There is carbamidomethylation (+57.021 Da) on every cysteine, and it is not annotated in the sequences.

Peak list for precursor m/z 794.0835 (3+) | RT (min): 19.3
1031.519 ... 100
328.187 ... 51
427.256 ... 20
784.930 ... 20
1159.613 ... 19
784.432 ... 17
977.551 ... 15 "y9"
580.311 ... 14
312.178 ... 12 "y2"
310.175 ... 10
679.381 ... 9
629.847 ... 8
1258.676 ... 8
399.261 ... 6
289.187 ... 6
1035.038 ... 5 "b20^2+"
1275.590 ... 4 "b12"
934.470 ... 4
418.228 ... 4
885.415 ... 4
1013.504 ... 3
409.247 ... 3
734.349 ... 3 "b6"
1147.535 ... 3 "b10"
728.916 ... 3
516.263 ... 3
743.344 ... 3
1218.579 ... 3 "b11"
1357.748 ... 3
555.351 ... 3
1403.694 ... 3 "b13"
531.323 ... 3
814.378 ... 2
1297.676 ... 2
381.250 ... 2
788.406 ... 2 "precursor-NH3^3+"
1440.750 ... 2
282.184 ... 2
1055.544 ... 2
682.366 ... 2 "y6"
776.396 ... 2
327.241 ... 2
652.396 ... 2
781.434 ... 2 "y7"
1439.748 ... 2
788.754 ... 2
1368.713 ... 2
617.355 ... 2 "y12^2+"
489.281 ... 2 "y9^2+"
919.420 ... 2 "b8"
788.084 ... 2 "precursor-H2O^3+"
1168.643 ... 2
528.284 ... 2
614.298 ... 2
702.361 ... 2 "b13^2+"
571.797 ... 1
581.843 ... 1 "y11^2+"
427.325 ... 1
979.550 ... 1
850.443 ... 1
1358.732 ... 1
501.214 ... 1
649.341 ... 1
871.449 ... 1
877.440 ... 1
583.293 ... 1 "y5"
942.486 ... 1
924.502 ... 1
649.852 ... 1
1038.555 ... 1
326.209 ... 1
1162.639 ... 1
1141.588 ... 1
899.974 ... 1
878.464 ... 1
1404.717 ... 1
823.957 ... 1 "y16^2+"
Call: GREYIDGQLDAGKPVVVGVDHR
Confidence in the match: 0.90
PTMs: none; Precursor mass error: -0.4 ppm; Share of listed intensity explained: 15%; Bond coverage: 10 of 21; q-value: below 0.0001; Precursor neutral mass: 2379.229 Da; Order not fixed by the main ion series: G1-D6, G7-Q8, L9-D10, P14-V15, G18-D20, H21-R22
Probably co-isolated: EVVVKPGTNMIEAAK/2 at m/z 793.43, with 289.187 [y3], 328.187 [b3], 418.228 [y4], 427.256 [b4], 555.351 [b5], 776.396 [y7], 934.470 [y9], 1031.519 [y10], 1159.613 [y11], 1168.643 [b11], 1357.748 [y13], 1368.713 [b13]

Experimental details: The sample is from Myxococcus xanthus DK 1622. Conditions of this sample: strain: DK1622 background; material: cells. The proteins had been digested by trypsin. Setup: Orbitrap Exploris 480, HCD.